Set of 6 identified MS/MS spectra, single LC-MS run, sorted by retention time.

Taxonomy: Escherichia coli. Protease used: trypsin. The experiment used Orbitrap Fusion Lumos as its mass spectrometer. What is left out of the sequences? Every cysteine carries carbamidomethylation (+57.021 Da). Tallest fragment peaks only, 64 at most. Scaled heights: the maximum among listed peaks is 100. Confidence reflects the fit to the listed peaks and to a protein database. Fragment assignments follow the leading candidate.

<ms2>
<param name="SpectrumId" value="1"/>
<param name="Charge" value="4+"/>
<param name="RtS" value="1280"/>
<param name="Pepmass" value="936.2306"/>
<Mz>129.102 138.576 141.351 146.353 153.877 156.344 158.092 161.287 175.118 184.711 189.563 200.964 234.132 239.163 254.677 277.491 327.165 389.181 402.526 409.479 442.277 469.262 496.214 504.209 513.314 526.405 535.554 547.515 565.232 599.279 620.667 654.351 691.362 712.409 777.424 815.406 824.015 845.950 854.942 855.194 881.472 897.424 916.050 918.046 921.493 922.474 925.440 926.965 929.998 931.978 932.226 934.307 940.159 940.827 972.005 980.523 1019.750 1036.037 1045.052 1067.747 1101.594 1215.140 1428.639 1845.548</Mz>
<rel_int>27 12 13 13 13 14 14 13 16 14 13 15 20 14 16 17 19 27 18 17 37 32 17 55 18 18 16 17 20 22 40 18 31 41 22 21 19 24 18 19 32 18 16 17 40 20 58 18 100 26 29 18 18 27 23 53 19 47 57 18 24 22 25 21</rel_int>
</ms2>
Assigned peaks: y1 175.118; y4 442.277; y5 513.314; y7 712.409; y9^2+ 469.262; y15^2+ 777.424; y16^2+ 845.950; y17^2+ 881.472; y18^2+ 929.998; y19^2+ 980.523; y23^2+ 1215.140; b3 327.165; b9 925.440; b13 1428.639; y1-NH3 158.092; y18-NH3^2+ 921.493; y19-NH3^2+ 972.005; y20-NH3^2+ 1036.037; precursor-NH3^4+ 931.978; internal QPY 389.181; internal PYQD 504.209; internal PASSQQ 599.279; precursor-NH3^4+ 13C 932.226
Call: (pyro)-QSKPASSQQPYQDLLQTPAHTTAQSKPQQAAPVAR (fairly confident, 90%)

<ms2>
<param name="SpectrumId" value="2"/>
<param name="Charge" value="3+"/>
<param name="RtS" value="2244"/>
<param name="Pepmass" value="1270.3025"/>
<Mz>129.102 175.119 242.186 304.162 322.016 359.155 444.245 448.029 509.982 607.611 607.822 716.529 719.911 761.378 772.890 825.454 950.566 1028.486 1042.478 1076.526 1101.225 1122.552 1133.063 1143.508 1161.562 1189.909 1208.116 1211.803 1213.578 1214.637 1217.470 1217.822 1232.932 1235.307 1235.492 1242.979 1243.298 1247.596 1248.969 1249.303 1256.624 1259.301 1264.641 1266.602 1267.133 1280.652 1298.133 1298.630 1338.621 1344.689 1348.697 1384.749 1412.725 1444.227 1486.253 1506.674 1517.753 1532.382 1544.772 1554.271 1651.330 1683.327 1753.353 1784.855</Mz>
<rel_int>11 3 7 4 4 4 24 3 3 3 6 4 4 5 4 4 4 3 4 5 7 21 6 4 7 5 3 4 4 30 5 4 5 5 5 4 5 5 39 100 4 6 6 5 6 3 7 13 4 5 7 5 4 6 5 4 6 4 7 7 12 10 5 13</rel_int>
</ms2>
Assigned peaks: y1 175.119; y2 304.162; y6 761.378; y10 1214.637; y10^2+ 607.822; y12 1384.749; y13 1544.772; y13^2+ 772.890; y25^2+ 1444.227; y26^2+ 1517.753; y29^2+ 1683.327; y31^3+ 1189.909; b2 242.186; b4 444.245; b10 1122.552; b19^2+ 1076.526; b20^2+ 1133.063; b23^2+ 1298.133; y29-CH4SO^2+ 1651.330; precursor-CH4SO^3+ 1248.969; internal QTE 359.155; precursor-CH4SO^3+ 13C 1249.303; b23^2+ 13C 1298.630
Call: LKSDPYAFEAQM(ox)RPETASLICGLPEKVVQTEER (fairly confident, 90%)

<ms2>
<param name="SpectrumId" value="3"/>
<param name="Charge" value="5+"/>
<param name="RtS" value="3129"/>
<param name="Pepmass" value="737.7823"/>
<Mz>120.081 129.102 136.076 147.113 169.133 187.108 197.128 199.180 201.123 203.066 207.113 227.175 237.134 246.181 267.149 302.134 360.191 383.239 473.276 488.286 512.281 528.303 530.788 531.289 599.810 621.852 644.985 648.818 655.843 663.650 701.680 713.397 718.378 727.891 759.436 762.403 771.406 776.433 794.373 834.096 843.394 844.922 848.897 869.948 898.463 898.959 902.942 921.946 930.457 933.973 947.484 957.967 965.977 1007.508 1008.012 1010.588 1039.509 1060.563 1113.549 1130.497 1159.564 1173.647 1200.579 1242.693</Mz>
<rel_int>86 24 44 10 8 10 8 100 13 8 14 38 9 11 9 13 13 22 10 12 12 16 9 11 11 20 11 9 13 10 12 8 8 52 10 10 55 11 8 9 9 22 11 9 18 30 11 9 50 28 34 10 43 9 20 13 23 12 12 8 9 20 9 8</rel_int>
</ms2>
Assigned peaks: y1 147.113; y2 246.181; y3 383.239; y4 512.281; y10 1242.693; y10^2+ 621.852; y12^2+ 727.891; y13^2+ 771.406; y14^2+ 844.922; y16^2+ 930.457; y17^2+ 965.977; y18^2+ 1039.509; b2 227.175; b5 528.303; b10 1010.588; b11 1173.647; y1-H2O 129.102; y13-H2O^2+ 762.403; y16-CH4SO^2+ 898.463; y16-NH3^2+ 921.946; y17-CH4SO^2+ 933.973; y18-CH4SO^2+ 1007.508; a2 199.180; internal PV-CO 169.133; internal VS 187.108; internal PV 197.128; internal IS 201.123; internal SD 203.066; internal HV 237.134; internal SDV 302.134; internal PVY 360.191; internal PVYI 473.276; internal KPVY 488.286; immonium F 120.081; immonium Y 136.076; y16-CH4SO^2+ 13C 898.959; y18-CH4SO^2+ 13C 1008.012
Call: LISDVSAKPVYISSFFAGNM(ox)SPDGYRQLLEHVK (fairly confident, 90%)

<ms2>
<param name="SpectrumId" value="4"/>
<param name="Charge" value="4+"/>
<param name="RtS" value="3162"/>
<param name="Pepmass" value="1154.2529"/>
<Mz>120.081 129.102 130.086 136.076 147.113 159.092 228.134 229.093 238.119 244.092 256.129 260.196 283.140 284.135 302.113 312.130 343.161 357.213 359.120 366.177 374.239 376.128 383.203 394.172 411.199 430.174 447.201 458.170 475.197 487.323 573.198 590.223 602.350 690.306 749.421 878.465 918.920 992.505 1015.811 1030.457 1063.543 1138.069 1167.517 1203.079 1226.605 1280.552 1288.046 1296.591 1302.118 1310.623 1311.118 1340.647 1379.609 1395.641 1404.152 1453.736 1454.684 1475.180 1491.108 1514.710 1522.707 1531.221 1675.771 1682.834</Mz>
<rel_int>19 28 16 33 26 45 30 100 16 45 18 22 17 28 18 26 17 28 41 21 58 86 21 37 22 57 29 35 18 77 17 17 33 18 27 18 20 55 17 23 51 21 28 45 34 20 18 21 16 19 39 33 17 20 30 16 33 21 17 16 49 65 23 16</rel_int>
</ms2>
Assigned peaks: y1 147.113; y2 260.196; y3 374.239; y4 487.323; y5 602.350; y6 749.421; y7 878.465; y8 992.505; y9 1063.543; y10 1226.605; y11 1340.647; y12 1453.736; y14 1682.834; y19^2+ 1138.069; y22^2+ 1310.623; y26^2+ 1531.221; b3 229.093; b4 376.128; b5 475.197; b6 590.223; y1-H2O 129.102; y1-NH3 130.086; y3-NH3 357.213; y26-NH3^2+ 1522.707; b4-CH4SO 312.130; b5-CH4SO 411.199; b5-NH3 458.170; b6-NH3 573.198; a5 447.201; internal LN 228.134; internal PGT-H2O 238.119; internal DQ 244.092; internal PGT 256.129; internal DW 302.113; internal VDQ 343.161; internal DQD 359.120; internal QDW 430.174; immonium F 120.081; immonium Y 136.076; immonium W 159.092; y22^2+ 13C 1311.118
Call: GGNM(ox)VDQDWMDSSNPGTWTDESRHPDTQLNYANEFDLNIK (confident, 99%)

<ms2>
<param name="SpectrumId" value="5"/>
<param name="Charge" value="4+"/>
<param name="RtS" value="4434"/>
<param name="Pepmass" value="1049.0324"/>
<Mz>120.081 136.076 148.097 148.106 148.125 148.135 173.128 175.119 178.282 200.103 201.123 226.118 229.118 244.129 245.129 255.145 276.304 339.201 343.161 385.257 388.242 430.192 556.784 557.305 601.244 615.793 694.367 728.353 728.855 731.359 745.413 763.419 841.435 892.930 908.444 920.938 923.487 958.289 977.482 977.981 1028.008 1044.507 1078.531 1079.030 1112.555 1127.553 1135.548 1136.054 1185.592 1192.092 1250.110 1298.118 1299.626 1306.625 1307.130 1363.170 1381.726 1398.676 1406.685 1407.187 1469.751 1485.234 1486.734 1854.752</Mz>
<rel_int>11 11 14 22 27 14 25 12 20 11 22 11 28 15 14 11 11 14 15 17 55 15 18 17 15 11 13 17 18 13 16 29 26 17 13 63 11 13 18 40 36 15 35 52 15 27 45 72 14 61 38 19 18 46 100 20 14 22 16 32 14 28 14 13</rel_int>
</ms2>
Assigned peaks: y1 175.119; y3 388.242; y6 763.419; y6^3+ 255.145; y12 1398.676; y13^2+ 728.353; y17^2+ 920.938; y18^2+ 977.482; y19^2+ 1028.008; y20^2+ 1078.531; y21^2+ 1135.548; y22^2+ 1192.092; y24^2+ 1306.625; y25^2+ 1363.170; y26^2+ 1406.685; b2 229.118; b10 1112.555; b10^2+ 556.784; b13 1381.726; y6-H2O 745.413; y24-NH3^2+ 1298.118; a2 201.123; internal AQ 200.103; internal GVS-H2O 226.118; internal GVS 244.129; internal IND 343.161; internal SIND 430.192; immonium F 120.081; immonium Y 136.076; y13^2+ 13C 728.855; y18^2+ 13C 977.981; y20^2+ 13C 1079.030; y21^2+ 13C 1136.054; y24^2+ 13C 1307.130; y26^2+ 13C 1407.187
Call: IDIDQEKAQALGVSINDINTTLGAAWGGSYVNDFIDRGR (fairly confident, 90%)

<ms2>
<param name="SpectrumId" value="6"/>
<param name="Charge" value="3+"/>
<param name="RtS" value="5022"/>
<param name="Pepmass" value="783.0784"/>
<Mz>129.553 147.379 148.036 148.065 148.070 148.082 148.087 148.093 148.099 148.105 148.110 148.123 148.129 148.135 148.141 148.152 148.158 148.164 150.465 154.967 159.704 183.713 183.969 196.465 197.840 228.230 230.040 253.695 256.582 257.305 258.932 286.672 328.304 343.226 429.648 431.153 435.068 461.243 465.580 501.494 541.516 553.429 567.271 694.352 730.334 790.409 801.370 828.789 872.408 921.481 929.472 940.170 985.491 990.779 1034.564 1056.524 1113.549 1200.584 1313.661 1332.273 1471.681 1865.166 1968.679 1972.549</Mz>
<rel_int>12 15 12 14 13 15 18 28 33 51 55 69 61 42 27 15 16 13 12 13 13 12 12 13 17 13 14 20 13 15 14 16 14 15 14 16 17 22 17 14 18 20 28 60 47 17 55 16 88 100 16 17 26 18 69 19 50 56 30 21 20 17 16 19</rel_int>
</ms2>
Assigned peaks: y4 567.271; y5 730.334; y6 801.370; y7 872.408; y8 985.491; y9 1056.524; y10 1113.549; y11 1200.584; y12 1313.661; b7 694.352; b10 921.481; b10^2+ 461.243; b11 1034.564
Call: HLADTGVLGGIISGAIAAYMFNR (confident, 99%)